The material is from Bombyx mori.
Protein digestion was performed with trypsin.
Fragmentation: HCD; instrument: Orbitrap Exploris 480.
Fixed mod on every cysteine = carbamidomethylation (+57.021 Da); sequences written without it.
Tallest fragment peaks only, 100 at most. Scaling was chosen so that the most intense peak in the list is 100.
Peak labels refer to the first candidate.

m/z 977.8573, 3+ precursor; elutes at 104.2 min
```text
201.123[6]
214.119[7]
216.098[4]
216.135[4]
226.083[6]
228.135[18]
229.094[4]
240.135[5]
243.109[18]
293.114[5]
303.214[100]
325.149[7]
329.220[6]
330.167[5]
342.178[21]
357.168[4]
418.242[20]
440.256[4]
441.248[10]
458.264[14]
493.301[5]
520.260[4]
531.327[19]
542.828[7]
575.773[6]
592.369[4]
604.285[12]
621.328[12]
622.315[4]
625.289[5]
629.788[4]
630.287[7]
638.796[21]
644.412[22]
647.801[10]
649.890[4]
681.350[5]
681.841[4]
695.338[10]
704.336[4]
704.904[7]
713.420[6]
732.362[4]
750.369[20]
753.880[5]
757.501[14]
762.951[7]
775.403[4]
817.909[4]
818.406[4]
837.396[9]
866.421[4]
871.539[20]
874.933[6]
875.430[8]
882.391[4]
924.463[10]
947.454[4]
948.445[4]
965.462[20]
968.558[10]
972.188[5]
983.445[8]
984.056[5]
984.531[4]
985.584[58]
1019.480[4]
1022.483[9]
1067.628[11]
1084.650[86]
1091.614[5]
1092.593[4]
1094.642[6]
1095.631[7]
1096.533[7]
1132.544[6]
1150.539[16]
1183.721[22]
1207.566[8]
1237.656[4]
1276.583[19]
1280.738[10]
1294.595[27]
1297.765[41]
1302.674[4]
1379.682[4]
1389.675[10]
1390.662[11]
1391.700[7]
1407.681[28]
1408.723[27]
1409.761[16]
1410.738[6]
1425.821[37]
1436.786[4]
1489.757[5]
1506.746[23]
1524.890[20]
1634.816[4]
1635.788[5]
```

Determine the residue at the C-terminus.
Arginine [R].

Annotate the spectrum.
y2 +KR 303.214; y3 +D 418.242; y4 +I 531.327; y5 +I 644.412; y6 +L 757.501; y7 +N 871.539; y8 +N 985.584; y8++ 493.301; y9 +V 1084.650; y9++ 542.828; y10 +V 1183.721; y10++ 592.369; y11 +N 1297.765; y12 +Q 1425.821; y12++ 713.420; y13 +V 1524.890; y13++ 762.951; y18++ 984.056; y20++ +SQ 1091.614; y22++ +YE 1237.656; b2 +KS 216.135; b3 +L 329.220; b4 +E 458.264; b5 +Y 621.328; b6 +E 750.369; b7 +S 837.396; b8 +Q 965.462; b9 +G 1022.483; b10 +Q 1150.539; b10++ 575.773; b11 +G 1207.566; b11++ 604.285; b12 +S 1294.595; b12++ 647.801; b13 +I 1407.681; b13++ 704.336; b14 +V 1506.746; b14++ 753.880; b15 +Q 1634.816; b15++ 817.909; b16++ +N 874.933; b17++ +V 924.463; y8-NH3 968.558; y9-NH3 1067.628; y11-NH3 1280.738; y12-NH3++ 704.904; b4-H2O 440.256; b6-H2O 732.362; b8-H2O 947.454; b8-NH3 948.445; b12-H2O 1276.583; b12-H2O++ 638.796; b13-H2O 1389.675; b13-NH3 1390.662; b13-H2O++ 695.338; b16-NH3++ 866.421; a13 1379.682; p-NH3+++ 972.188; int SL 201.123; int NV 214.119; int SQ 216.098; int VQ 228.135; int NN 229.094; int QN 243.109; int EY 293.114; int SLE 330.167; int VQN 342.178; int VQNV 441.248; b15++ isotope 818.406; b16++ isotope 875.430

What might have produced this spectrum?
KSLEYESQGQGSIVQNVVNNLIIDKR (prob. 0.99)

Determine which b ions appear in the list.
b2, b3, b4, b5, b6, b7, b8, b9, b10, b11, b12, b13, b14, b15, b16 and b17.

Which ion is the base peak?
The identity of the m/z 303.214 peak is y2: the last 2 residues (KR), charge 1+.

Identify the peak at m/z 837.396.
m/z 837.396 is assigned as b7, that is, the first 7 residues (KSLEYES), charge 1+.

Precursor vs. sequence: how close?
Referenced to the computed m/z of 977.8560, the error is +1.3 ppm.